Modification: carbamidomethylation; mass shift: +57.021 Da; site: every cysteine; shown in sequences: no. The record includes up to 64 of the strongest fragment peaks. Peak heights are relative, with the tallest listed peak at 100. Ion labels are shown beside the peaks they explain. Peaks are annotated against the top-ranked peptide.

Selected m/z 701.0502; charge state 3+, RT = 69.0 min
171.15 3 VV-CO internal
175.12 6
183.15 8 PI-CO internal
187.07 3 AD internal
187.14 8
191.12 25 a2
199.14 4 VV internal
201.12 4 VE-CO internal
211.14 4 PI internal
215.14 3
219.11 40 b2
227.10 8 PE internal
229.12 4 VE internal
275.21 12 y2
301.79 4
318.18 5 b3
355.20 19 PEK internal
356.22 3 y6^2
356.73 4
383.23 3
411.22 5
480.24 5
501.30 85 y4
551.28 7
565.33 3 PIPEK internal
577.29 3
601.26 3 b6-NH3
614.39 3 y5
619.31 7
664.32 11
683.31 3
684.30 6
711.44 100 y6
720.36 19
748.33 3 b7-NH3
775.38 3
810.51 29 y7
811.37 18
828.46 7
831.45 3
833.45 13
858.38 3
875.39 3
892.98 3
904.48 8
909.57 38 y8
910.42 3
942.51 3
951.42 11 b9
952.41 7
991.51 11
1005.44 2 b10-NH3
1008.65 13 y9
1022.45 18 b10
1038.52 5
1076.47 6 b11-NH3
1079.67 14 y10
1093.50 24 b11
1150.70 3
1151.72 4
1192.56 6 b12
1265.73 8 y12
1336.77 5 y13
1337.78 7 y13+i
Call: FAVENGFADAAVVVPIPEKK
Certainty: near certain, 99%
Modifications: none
Chemical formula: C98H153N23O28
Monoisotopic mass: 2100.1255 Da
Precursor error: +1.5 ppm
Intensity explained: 73%
Bond coverage: 13 of 19
Species: Sordaria macrospora
Neutral mass: 2100.129 Da
Residues the ladder does not order: F1-A2, E4-F7, P17-E18

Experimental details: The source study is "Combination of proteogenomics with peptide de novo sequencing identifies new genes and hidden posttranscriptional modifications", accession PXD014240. Sample species: Sordaria macrospora. Sample details: strain: R19027 (wild type); genotype: wild type; genome: PRJNA391581; material: mycelium; time: 7 days; medium: BMM liquid medium; method: trypsin digestion, pH 8. Enzyme used for proteolysis: trypsin.